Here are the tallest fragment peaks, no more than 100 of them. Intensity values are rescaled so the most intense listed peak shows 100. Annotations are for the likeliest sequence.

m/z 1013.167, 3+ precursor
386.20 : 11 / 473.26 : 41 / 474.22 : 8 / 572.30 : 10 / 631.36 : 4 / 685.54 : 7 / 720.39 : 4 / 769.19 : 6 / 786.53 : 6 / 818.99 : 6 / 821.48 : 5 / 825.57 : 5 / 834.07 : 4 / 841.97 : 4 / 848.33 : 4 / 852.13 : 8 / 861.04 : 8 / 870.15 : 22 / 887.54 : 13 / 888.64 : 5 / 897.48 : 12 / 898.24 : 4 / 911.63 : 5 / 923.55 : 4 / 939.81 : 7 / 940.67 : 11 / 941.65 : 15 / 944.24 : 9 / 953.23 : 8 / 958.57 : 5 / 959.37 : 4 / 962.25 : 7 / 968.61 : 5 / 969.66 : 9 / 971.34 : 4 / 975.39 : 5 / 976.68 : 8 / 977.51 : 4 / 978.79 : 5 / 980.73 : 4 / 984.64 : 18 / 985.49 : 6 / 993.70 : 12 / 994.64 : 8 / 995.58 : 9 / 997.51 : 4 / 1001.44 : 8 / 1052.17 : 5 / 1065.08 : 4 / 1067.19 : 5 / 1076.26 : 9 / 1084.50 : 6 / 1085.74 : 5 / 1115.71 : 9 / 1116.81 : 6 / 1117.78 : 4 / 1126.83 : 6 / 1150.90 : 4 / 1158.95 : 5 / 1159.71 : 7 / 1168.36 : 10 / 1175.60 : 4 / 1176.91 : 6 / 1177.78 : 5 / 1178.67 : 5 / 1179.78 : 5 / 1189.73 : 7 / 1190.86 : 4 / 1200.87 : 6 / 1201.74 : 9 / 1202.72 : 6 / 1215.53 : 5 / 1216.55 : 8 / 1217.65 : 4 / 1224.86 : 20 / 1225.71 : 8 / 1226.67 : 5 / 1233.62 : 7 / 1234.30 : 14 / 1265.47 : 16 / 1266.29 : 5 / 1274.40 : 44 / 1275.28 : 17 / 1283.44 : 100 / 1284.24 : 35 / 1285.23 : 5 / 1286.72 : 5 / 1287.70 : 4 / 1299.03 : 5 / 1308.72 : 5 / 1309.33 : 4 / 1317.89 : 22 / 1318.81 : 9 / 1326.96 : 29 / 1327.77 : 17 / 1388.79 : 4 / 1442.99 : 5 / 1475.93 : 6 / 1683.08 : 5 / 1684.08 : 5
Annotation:
386.20	y3 +PNR
473.26	y4 +S
572.30	y5 +V
685.54	y6 +L
786.53	y7 +T
887.54	y8 +T
1115.71	y10 +VE
1388.79	y13 +ATT
1175.60	b11
825.57	b16 2+
861.04	b17 2+ +A
911.63	b18 2+ +T
1076.26	b21 2+ +TVE
1233.62	b24 2+ +TTL
1283.44	b25 2+ +V
1326.96	b26 2+ +S
852.13	b17-H2O 2+
953.23	b19-H2O 2+
1168.36	b23-H2O 2+
1224.86	b24-H2O 2+
1274.40	b25-H2O 2+ or y24-NH3 2+
1116.81	y10 isotope
Interpretation: DSPSSFRPSTLSQTGTATTVETTLVSPNR [90%]
PTMs: none
Elemental formula: C127H209N37O49
Monoisotopic mass: 3036.5000 Da
Source protein: Tubby C-terminal domain-containing protein (CHLRE_12g520650v5, A8J5Y5)
Protein positions: 120-148
Species: Chlamydomonas reinhardtii
Neutral mass: 3036.479 Da
Residues the ladder does not order: D1-L11, S12-T16, V20-E21, P27-R29

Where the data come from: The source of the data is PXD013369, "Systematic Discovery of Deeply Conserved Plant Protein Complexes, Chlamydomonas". The material is from Chlamydomonas reinhardtii. The sample: run type: fraction series; strain: UTEX 2337 (cell wall-less); material: whole cells; extract: nuclear extract (CelLytic PN kit); method: size exclusion fractionation (BioSep-SEC-s4000), Orbitrap Fusion; fraction: 34. Enzymatic digestion was performed using trypsin. The fragment scans are low resolution (about ±0.5 m/z).